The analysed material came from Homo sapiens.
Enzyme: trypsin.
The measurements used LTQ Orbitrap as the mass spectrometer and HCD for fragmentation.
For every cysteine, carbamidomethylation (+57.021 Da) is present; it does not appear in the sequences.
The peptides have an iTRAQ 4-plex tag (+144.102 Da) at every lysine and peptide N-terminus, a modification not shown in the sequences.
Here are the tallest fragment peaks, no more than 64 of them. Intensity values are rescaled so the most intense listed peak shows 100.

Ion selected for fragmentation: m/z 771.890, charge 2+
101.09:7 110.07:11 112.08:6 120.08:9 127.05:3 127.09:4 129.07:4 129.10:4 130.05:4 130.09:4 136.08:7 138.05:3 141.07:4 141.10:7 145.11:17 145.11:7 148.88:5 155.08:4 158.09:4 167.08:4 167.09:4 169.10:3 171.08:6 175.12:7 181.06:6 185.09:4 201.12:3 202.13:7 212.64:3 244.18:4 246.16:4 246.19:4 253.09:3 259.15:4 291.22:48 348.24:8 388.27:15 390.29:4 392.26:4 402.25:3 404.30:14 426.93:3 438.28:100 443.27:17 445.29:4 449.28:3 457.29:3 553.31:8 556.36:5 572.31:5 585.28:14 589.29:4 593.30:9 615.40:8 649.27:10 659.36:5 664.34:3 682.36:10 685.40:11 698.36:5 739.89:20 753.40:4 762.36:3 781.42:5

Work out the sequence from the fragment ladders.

The precursor, m/z 771.890 with charge state 2+, has neutral mass 1541.765 Da.

Reading from the C-terminal end, the y series starts at water plus a proton (19.018):
y1 291.22: +272.20 = K(+144.10)
y2 438.28: +147.06 = F
y3 553.31: +115.03 = D
y4 682.36: +129.05 = E
y5 781.42: +99.06 = V
Whole peptide (MH+) minus the last y ion: 761.35 = residues left unassigned

b ladder (N-terminus first), start = proton (1.007):
b1 259.15: +258.14 = N with the terminal +144.10
b? 649.27: +390.12 = residues left unassigned
b? 762.36: +113.09 = L/I

Partial sequence: N<390.12>LVEDFK. Each L may be isoleucine.

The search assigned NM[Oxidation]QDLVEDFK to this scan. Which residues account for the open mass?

- M[Oxidation]QD: calculated 390.121, observed 390.12
Its calculated mass is 1541.764 Da, and the precursor gives 1541.765.

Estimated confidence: almost certain
Annotated peaks: 291.22 is y1, 438.28 is y2, 553.31 is y3, 682.36 is y4, 781.42 is y5, 259.15 is b1, 649.27 is b4, 762.36 is b5, 664.34 is y4-H2O, 585.28 is b4-CH4SO, 698.36 is b5-CH4SO, 739.89 is p-CH4SO 2+, 120.08 is immonium F